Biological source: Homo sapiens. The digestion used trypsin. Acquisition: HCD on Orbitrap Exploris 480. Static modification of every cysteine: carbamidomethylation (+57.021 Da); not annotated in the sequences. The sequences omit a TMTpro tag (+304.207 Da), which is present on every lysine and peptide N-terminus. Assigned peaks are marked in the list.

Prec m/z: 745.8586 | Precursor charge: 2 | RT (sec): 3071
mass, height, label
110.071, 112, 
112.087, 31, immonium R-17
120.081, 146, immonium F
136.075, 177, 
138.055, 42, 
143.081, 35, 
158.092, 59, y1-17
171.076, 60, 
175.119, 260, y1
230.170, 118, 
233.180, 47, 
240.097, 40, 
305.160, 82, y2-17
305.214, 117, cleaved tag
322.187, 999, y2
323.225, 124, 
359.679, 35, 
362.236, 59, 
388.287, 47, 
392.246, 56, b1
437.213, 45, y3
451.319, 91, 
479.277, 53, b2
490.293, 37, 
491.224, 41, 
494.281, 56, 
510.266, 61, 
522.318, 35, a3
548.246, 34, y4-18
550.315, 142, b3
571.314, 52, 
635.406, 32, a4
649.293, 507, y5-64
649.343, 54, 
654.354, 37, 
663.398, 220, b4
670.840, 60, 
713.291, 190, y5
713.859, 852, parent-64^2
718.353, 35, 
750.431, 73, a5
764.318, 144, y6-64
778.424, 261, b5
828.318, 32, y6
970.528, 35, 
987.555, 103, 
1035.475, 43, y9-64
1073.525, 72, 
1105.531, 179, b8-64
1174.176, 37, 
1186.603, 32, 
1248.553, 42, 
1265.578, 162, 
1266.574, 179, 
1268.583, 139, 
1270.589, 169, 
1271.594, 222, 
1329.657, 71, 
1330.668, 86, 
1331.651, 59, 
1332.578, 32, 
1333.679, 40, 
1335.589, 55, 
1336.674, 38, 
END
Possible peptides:
1. SSALDM(+15.99)EN(+0.98)FR: almost certain
Mods: oxidation on M6 and deamidation on N8
Molecular formula: C56[13C]7H100N14[15N]2O23S
Calculated monoisotopic mass: 1489.7043 Da
Intensity explained: 61%
Backbone bonds with an ion: 8 of 9
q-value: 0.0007
From protein: Inter-alpha-trypsin inhibitor heavy chain H2 (ITIH2, P19823)
Location: 157-166